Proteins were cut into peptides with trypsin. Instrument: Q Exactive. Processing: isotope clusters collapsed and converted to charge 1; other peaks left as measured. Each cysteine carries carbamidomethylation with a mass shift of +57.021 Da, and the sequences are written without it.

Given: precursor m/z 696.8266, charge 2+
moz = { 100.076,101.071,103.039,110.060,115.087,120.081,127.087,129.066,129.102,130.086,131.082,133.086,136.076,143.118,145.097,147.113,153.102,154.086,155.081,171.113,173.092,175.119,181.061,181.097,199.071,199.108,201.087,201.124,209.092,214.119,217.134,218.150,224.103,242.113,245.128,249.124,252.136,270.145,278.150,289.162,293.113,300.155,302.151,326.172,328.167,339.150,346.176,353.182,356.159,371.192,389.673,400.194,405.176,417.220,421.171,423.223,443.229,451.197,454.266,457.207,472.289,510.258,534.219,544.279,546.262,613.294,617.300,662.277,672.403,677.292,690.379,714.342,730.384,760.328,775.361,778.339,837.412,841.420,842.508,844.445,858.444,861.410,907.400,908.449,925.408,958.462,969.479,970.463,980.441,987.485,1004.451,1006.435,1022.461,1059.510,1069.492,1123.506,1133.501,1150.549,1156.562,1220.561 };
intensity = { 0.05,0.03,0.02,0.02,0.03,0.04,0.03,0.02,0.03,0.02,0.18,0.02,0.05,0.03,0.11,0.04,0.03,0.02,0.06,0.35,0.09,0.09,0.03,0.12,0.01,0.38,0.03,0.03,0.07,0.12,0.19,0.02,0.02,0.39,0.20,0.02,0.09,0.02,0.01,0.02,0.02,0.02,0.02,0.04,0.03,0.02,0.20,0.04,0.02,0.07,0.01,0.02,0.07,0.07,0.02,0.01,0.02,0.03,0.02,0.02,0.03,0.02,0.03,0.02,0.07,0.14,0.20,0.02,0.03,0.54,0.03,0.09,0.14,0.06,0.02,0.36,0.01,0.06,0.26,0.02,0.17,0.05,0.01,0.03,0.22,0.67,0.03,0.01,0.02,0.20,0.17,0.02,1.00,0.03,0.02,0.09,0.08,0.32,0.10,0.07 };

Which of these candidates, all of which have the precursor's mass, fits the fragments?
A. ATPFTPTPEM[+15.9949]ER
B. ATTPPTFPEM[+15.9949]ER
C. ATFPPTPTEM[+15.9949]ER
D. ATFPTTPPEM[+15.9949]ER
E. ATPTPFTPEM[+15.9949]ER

Chosen: E (ATPTPFTPEM[+15.9949]ER).

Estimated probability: 0.99
Interpreted peaks:
* 1022.461 = y8
* 958.462 = y8-CH4SO
* 677.292 = y5
* 778.339 = y6
* 925.408 = y7
* 346.176 = internal TPF
* 1004.451 = y8-H2O
* 613.294 = y5-CH4SO
* 145.097 = a2
* 1156.562 = y10-CH4SO
* 1123.506 = y9
* 714.342 = y6-CH4SO
* 173.092 = b2
* 175.119 = y1
* 252.136 = b3-H2O
* 1220.561 = y10
* 371.192 = b4
* 760.328 = y6-H2O
* 155.081 = b2-H2O
* 861.410 = y7-CH4SO
* 120.081 = Imm-F
* 353.182 = b4-H2O
* 1059.510 = y9-CH4SO
* 328.167 = internal TPF-H2O
* 451.197 = y3
* 300.155 = internal TPT
* 270.145 = b3
* 443.229 = internal PTPF
* 544.279 = internal PTPFT
* 389.673 = y6²⁺
* 907.400 = y7-H2O